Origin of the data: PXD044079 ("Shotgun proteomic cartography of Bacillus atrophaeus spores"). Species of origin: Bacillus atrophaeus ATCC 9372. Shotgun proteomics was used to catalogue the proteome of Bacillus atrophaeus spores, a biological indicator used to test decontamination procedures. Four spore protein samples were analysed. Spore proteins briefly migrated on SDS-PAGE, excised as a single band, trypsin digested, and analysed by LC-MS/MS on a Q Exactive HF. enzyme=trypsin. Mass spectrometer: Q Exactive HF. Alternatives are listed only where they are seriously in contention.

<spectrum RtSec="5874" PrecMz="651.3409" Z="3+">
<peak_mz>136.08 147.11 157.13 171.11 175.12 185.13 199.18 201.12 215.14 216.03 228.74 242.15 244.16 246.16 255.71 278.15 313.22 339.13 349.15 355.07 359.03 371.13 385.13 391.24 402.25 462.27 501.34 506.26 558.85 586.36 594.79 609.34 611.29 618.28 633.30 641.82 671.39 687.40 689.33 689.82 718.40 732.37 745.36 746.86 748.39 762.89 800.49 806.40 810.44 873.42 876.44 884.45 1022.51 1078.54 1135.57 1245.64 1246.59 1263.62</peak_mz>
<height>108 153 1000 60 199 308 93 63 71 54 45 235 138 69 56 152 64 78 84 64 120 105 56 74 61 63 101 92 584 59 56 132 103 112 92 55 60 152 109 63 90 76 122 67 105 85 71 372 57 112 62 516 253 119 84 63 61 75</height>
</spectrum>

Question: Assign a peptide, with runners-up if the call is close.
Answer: AIGVSNFQIHHLEDLMK
Confidence: almost certain, 99%

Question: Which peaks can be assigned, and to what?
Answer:
y1 147.11
a2 157.13
internal-IG 171.11
b2 185.13
b3 242.15
y2 278.15
internal-SNF 349.15
y3 391.24
y4 506.26
y5-NH3 618.28
y6 748.39
y12 2+ 762.89
y13 2+ 806.40
y15 2+ 884.45
y8 1022.51
y10-H2O 1245.64
Another precursor seems to contribute: M[Oxidation]FIHTVQPGDSLFSISR, charge 3, m/z 651.00; its peaks: y1 175.12, y4 462.27, y5 609.34, b6 745.36, b7 873.42